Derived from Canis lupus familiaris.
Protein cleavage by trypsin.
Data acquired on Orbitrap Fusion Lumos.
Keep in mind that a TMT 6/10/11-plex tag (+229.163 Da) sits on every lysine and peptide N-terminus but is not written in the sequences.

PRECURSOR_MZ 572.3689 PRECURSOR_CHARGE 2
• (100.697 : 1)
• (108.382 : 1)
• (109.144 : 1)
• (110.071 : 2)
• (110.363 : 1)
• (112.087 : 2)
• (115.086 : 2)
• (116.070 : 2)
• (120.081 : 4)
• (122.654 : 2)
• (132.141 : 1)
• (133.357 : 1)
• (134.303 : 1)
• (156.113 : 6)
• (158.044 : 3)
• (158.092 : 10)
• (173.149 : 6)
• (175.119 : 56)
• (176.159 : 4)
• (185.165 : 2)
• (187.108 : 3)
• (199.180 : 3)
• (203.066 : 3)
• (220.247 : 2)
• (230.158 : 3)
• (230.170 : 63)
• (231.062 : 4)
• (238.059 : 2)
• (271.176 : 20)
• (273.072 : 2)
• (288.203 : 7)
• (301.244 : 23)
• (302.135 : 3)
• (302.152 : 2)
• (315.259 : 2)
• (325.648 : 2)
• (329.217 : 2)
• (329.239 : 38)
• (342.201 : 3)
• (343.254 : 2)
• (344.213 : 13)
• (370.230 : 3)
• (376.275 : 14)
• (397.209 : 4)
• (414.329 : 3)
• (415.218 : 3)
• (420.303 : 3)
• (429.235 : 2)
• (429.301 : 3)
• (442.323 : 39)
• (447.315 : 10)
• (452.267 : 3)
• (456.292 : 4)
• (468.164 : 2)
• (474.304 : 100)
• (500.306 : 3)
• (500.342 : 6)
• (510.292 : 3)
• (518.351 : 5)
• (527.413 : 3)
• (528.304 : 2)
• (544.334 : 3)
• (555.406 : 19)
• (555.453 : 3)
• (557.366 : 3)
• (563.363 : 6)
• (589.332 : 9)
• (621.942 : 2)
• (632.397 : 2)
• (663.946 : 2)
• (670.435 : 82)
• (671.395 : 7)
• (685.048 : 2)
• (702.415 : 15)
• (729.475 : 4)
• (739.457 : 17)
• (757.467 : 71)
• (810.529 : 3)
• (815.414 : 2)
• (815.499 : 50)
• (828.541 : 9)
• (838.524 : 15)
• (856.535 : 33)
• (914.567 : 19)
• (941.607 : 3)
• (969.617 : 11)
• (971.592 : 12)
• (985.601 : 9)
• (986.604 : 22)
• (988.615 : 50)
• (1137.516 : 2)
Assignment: VLIDSVLR [0.99]
PTMs: only the fixed ones
Chemical formula: C49[13C]4H95N12[15N]O14
Theoretical neutral mass: 1142.7226 Da
Share of listed intensity explained: 71%
Bond coverage: 7 of 7
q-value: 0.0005
Measured neutral mass: 1142.723 Da
Interpreted peaks: y4 (474.304), b4 (670.435), b5 (757.467), whole tag (230.170), y1 (175.119), y7 (815.499), b2 (442.323), b1 (329.239), b6 (856.535), a1 (301.244), y2-NH3 (271.176), b3 (555.406), b5-H2O (739.457), b6-H2O (838.524), y6 (702.415), b7 (969.617), y1-NH3 (158.092), a6 (828.541), y5 (589.332), y2 (288.203), precursor-H2O++ (563.363), y4-H2O (456.292), a5 (729.475), a2 (414.329), int. LID (342.201), int. SV (187.108), int. DSV (302.135), int. DS (203.066), int. IDSV (415.218), a3 (527.413), int. LIDS (429.235), imm(R-NH3) (112.087)